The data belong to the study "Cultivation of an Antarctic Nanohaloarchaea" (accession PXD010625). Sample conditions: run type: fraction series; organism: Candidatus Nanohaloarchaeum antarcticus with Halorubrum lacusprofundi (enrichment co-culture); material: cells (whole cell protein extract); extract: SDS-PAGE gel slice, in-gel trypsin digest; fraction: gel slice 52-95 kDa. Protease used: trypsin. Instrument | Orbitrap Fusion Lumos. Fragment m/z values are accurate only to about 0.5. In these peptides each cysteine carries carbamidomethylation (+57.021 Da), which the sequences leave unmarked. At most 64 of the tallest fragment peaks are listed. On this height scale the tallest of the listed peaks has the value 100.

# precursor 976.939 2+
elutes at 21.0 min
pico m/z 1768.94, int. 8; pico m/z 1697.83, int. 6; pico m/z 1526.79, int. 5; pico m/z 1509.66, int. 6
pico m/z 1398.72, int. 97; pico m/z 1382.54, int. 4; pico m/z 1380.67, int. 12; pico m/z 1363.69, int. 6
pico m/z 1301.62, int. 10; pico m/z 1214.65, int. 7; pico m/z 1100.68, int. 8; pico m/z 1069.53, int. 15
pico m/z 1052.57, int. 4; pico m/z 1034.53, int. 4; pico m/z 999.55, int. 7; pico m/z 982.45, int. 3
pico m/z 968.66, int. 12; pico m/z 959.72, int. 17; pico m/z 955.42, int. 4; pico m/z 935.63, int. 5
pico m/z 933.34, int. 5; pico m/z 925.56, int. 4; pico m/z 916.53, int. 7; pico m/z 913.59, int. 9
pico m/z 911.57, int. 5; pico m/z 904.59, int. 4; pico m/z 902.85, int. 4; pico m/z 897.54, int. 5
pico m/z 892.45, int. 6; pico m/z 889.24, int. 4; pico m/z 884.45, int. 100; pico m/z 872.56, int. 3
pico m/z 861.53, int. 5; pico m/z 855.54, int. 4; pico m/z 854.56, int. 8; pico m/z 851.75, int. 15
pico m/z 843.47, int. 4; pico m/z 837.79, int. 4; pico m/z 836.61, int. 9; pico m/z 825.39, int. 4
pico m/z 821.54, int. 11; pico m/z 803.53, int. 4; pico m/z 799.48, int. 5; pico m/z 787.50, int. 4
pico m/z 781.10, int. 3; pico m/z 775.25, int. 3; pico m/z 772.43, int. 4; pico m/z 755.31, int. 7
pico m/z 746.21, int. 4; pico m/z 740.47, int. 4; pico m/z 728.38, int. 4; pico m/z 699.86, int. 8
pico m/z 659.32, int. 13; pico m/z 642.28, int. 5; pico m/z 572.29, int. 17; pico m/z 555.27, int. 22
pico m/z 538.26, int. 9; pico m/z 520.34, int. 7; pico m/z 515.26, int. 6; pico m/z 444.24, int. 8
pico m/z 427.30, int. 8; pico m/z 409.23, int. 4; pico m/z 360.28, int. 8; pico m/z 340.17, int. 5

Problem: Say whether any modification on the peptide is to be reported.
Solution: No modification to report.

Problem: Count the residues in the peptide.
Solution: 19 amino acid residues.

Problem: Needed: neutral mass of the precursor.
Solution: Take the m/z, subtract 1.00728, multiply what remains by 2, and you get 1951.863 Da.

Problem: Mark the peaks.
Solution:
360.28,y_3+ +ANR
572.29,y_5+ +PD
659.32,y_6+ +S
787.50,y_7+ +Q
884.45,y_8+ +P
999.55,y_9+ +D
1100.68,y_10+ +T
1214.65,y_11+ +N
1301.62,y_12+ +S
1398.72,y_13+ +P
699.86,y_13++
1526.79,y_14+ +Q
1697.83,y_16+ +GN
1768.94,y_17+ +A
427.30,b_5+
555.27,b_6+ +Q
1069.53,b_11+
982.45,y_9-NH3+
1380.67,y_13-H2O+
1509.66,y_14-NH3+
409.23,b_5-H2O+
538.26,b_6-NH3+
1052.57,b_11-NH3+
1363.69,b_14-H2O+

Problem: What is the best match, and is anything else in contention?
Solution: SPAGNQPSNTDPQSPDANR - near certain